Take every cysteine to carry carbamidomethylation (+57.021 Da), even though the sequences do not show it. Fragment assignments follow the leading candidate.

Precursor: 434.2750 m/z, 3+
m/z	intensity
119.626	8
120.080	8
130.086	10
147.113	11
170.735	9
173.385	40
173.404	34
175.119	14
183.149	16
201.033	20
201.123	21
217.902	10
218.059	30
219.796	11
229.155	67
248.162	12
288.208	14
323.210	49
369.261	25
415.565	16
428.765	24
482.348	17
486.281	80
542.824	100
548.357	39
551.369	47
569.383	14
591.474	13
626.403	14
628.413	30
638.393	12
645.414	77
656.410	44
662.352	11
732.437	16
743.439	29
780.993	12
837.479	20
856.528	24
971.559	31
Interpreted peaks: 175.119 -> y1, 288.208 -> y2, 548.357 -> y4, 645.414 -> y5, 323.210 -> y5(2+), 732.437 -> y6, 369.261 -> b3, 482.348 -> b4, 569.383 -> b5, 656.410 -> b6, 551.369 -> b5-H2O, 638.393 -> b6-H2O, 628.413 -> a6, 120.080 -> imm(F)
Proposed sequence: RLVLSSPLFIR
P(correct): 99%
Close rivals: -
PTMs: none | Molecular formula: C61H105N17O14 | Theoretical neutral mass: 1299.8027 Da | Error: +0.4 ppm | Share of listed intensity explained: 38% | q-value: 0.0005 | Source protein: Circularly permuted ATP-grasp type 2 domain-containing protein (FEAC_01590, A0A0D8FZ02) | Residues: 121-131 | Protein's organism: Ferrimicrobium acidiphilum

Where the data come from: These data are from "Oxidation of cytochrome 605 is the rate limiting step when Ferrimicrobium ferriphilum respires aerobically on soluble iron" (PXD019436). This sample is of Ferrimicrobium acidiphilum DSM 19497 origin. The sample: run type: fraction series; strain: DSM 19497; material: cells; fraction: basic reverse phase fraction 06. Digestion was done with trypsin. Which instrument and fragmentation? Orbitrap Fusion and HCD.